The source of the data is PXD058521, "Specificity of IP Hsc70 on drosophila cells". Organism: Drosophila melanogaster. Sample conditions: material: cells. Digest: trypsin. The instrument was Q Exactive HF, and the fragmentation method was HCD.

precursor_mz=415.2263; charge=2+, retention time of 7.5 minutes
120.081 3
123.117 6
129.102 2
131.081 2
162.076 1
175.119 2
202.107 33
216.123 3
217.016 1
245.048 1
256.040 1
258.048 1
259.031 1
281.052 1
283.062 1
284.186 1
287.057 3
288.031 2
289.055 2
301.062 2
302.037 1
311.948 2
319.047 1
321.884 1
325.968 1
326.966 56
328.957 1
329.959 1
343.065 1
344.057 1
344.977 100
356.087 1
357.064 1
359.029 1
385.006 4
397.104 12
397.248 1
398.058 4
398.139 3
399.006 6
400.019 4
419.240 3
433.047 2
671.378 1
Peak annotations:
- y5, 671.378
- y1-H2O, 129.102
- a2, 131.081
- imm. F, 120.081
Rank 1: SATLFYK (tentative, 60%)
Precursor neutral mass: 828.438 Da